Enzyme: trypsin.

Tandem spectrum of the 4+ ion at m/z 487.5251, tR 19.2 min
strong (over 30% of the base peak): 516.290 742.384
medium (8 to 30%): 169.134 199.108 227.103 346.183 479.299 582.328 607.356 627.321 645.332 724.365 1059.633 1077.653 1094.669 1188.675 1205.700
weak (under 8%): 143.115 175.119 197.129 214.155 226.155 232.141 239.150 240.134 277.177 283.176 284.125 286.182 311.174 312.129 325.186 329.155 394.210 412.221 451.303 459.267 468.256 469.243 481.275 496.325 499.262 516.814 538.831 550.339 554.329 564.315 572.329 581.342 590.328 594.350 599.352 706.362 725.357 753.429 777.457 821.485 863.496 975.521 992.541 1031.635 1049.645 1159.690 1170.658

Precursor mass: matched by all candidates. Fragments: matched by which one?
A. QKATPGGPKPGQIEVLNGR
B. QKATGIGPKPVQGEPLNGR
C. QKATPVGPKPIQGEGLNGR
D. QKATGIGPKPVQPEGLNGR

The peptide is QKATGIGPKPVQPEGLNGR (D). The number of matched b and y ions is 5 for A, 10 for B, 7 for C and 12 for D.

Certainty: very high, 99%
Assigned peaks: PV-28 internal at 169.134 | y(1) at 175.119 | PV internal at 197.129 | PE-28 internal at 199.108 | PK internal at 226.155 | PE internal at 227.103 | y(2) at 232.141 | b(2)-18 at 239.150 | b(2)-17 at 240.134 | GPK internal at 283.176 | PEG internal at 284.125 | b(3)-17 at 311.174 | PVQ internal at 325.186 | y(3)-17 at 329.155 | y(3) at 346.183 | b(4)-17 at 412.221 | y(4) at 459.267 | b(5)-18 at 468.256 | b(5)-17 at 469.243 | b(10)-17(2+) at 481.275 | y(5)-17 at 499.262 | y(5) at 516.290 | PKPVQ internal at 550.339 | y(17)(3+) at 564.315 | b(6)-18 at 581.342 | b(6)-17 at 582.328 | b(12)-18(2+) at 594.350 | b(6) at 599.352 | y(6)-18 at 627.321 | y(6) at 645.332 | y(7)-17 at 725.357 | y(7) at 742.384 | b(8) at 753.429 | a(11) at 1049.645 | b(11)-18 at 1059.633 | b(11) at 1077.653 | b(12)-17 at 1188.675 | b(12) at 1205.700